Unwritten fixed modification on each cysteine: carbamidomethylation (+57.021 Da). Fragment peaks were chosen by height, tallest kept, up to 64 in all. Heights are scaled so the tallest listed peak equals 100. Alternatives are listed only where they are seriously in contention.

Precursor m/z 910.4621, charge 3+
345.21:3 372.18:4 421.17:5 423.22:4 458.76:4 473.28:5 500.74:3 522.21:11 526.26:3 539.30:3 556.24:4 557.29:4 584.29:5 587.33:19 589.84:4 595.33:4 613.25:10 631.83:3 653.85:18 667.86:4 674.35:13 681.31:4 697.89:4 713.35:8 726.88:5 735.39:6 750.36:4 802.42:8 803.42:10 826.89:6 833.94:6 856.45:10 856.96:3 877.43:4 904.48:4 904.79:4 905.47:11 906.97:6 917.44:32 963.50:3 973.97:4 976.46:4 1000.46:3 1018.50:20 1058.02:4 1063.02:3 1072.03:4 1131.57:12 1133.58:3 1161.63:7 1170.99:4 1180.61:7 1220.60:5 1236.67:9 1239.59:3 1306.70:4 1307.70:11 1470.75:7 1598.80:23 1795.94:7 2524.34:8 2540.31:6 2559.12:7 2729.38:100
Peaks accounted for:
473.28,y5
587.33,y7 +GG
674.35,y8 +S
802.42,y9 +Q
917.44,y10 +D
1018.50,y11 +T
1131.57,y12 +I
826.89,y17^2
372.18,b3 +EEI
539.30,b9^2
1306.70,b12 +TGA
653.85,b12^2
735.39,b13^2 +Y
1598.80,b14 +E
856.45,b15^2 +I
906.97,b16^2 +T
1072.03,b19^2 +DQS
500.74,y11-18^2
557.29,y12-18^2
1161.63,b10-17
726.88,b13-17^2
1795.94,b16-17
1063.02,b19-18^2
904.79,precursor-17^3
2729.38,precursor
421.17,internal GAYE
ID: EEIHKDLLVTGAYEITDQSGGAGGLR, probability 90%
PTMs: none | Mass error: -0.8 ppm | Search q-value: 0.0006 | Observed mass: 2728.364 Da | Order not shown by the fragments: E1-I3, H4-V9, T10-A12, A22-R26

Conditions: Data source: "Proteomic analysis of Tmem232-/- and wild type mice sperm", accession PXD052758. The sample derives from Mus musculus. Recorded for this sample: material: sperm from caudal epididymis; time: 8 weeks old; multiplexed genotypes: Tmem232 knockout and wild type. Protein cleavage by trypsin. Which instrument? timsTOF Pro. Charge deconvolution was applied to those fragments whose charge was readable.